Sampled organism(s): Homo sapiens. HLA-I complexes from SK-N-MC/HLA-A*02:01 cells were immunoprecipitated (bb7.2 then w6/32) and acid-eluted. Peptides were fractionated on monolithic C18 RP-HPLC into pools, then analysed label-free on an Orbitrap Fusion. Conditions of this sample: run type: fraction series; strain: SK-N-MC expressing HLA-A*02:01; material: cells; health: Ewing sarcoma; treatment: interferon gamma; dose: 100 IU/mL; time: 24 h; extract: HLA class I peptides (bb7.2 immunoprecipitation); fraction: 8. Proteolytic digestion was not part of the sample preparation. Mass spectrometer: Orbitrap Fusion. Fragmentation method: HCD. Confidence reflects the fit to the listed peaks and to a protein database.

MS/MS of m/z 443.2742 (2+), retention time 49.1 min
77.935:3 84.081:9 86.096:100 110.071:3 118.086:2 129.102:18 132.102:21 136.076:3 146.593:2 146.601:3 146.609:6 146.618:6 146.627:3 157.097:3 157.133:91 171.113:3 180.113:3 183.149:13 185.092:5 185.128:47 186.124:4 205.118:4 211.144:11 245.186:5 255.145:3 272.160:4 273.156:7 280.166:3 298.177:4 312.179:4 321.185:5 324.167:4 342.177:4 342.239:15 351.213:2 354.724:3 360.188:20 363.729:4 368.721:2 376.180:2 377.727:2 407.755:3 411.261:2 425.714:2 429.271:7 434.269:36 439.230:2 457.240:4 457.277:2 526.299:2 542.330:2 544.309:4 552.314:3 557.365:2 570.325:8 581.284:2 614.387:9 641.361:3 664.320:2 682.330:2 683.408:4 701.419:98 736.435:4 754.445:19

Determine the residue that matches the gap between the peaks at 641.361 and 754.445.
Measured gap 113.084 versus residue mass 113.084: a match to leucine or isoleucine (L/I).

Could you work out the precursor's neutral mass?
884.534 Da, calculated as (m/z − 1.00728) × 2.

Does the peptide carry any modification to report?
No, none to report.

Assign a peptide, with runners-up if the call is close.
1) ALSGKSPLL: secure, 99%

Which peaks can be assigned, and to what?
84.081: immonium K-NH3
86.096: immonium L/I
132.102: y1
157.097: int(SP-CO)
157.133: a2
183.149: int(PL-CO)
185.092: int(SP)
185.128: b2
186.124: int(GK)
211.144: int(PL)
245.186: y2
255.145: int(SGK-H2O)
272.160: b3
273.156: int(SGK)
280.166: int(SPL-H2O)
298.177: int(SPL)
312.179: b7-H2O++
321.185: b7++
342.239: y3
351.213: y7++
360.188: int(SGKS)
368.721: b8-H2O++
377.727: b8++
407.755: y8++
411.261: y4-H2O
429.271: y4
434.269: precursor-H2O++
457.277: b5
526.299: b6-H2O
544.309: b6
557.365: y5
614.387: y6
641.361: b7
683.408: y7-H2O
701.419: y7
736.435: b8-H2O
754.445: b8

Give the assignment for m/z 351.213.
m/z: 351.213 | Ion: y7++ | Description: the last 7 residues (SGKSPLL), charge 2+

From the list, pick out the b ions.
b2, b3, b5, b6, b7 and b8.

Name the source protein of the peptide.
Guanine nucleotide exchange factor C9orf72 (C9orf72, Q96LT7), residues 18 to 26.